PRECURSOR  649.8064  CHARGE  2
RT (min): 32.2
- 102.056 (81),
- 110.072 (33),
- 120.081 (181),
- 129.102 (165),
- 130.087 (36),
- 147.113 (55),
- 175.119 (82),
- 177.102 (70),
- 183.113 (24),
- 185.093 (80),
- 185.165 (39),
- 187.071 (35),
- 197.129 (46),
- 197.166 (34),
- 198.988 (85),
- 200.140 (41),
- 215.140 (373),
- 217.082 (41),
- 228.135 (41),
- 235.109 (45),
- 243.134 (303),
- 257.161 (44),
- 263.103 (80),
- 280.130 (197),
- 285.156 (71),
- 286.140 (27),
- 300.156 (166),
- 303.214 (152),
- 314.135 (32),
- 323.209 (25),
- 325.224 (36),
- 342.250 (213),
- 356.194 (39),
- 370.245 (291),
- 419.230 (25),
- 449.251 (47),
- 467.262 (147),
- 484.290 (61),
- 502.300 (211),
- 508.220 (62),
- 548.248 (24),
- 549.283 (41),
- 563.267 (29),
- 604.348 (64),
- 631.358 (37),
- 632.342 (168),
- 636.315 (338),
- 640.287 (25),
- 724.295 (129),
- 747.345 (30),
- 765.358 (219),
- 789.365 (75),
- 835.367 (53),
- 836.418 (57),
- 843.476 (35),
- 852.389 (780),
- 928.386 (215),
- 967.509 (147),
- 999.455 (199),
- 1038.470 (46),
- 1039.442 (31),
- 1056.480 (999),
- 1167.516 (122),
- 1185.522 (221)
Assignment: LEGFSESMDRK, probability 99%
Chemical formula: C54H87N15O20S
Monoisotopic mass: 1297.5973 Da
Share of listed intensity explained: 59%
Bonds covered: 9 of 10
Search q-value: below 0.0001
Source protein: Uncharacterized protein (FUT82_04485, A0A0B7GW31)
Position in protein: 888-898
Neutral mass: 1297.598 Da
Annotated peaks:
| m/z | ion |
|---|---|
| 147.113 | y1 +K |
| 303.214 | y2 +R |
| 549.283 | y4 +MD |
| 636.315 | y5 +S |
| 765.358 | y6 +E |
| 852.389 | y7 +S |
| 999.455 | y8 +F |
| 1056.480 | y9 +G |
| 1185.522 | y10 +E |
| 243.134 | b2 +LE |
| 300.156 | b3 +G |
| 129.102 | y1-H2O |
| 130.087 | y1-NH3 |
| 747.345 | y6-H2O |
| 835.367 | y7-NH3 |
| 1038.470 | y9-H2O |
| 1167.516 | y10-H2O |
| 215.140 | a2 |
| 187.071 | int(EG) |
| 217.082 | int(SE) |
| 235.109 | int(FS) |
| 102.056 | immonium E |
| 120.081 | immonium F |

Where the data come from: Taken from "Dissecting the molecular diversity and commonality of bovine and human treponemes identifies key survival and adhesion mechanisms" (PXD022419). Conditions of this sample: organism: Treponema phagedenis; material: cell pellet. Proteins were cut into peptides with trypsin. Analysis was carried out on Q Exactive.